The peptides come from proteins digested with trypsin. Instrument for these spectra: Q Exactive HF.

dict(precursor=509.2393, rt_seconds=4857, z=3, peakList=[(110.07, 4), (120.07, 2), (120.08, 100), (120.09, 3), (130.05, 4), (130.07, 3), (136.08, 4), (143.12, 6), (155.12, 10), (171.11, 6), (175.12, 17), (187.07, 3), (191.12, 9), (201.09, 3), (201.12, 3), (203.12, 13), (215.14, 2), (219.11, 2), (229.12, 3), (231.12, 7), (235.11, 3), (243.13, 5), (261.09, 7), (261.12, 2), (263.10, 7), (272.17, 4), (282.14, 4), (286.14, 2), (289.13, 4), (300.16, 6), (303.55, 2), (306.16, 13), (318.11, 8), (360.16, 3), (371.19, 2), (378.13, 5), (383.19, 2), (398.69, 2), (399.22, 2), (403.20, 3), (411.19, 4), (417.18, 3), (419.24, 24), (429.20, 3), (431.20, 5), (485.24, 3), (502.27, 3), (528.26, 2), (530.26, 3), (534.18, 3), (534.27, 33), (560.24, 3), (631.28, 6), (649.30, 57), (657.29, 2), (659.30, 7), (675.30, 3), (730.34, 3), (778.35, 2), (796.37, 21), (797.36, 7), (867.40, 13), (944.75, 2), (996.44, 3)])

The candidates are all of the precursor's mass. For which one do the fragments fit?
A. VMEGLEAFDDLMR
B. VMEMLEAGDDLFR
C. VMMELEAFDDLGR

Final answer: A, VMEGLEAFDDLMR. Matched ions (b and y): 15 for A, 3 for B and 2 for C.

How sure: 99%
Ion assignments: imm(F) = 120.08, GL-CO internal = 143.12, GL internal = 171.11, y1 = 175.12, EG internal = 187.07, AF-CO internal = 191.12, EA internal = 201.09, DL-CO internal = 201.12, a2 = 203.12, LE-CO internal = 215.14, AF internal = 219.11, DL internal = 229.12, b2 = 231.12, FD-CO internal = 235.11, LE internal = 243.13, ME internal = 261.09, FD internal = 263.10, EGL-H2O internal = 282.14, y2-NH3 = 289.13, EGL internal = 300.16, y2 = 306.16, MEG internal = 318.11, b3 = 360.16, GLEA internal = 371.19, FDD internal = 378.13, y6²⁺ = 398.69, b4 = 417.18, y3 = 419.24, EGLE internal = 429.20, MEGL internal = 431.20, a5 = 502.27, b5 = 530.26, y4 = 534.27, y5-H2O = 631.28, y5 = 649.30, b6 = 659.30, b7 = 730.34, y6-H2O = 778.35, y6 = 796.37, y7 = 867.40, y8 = 996.44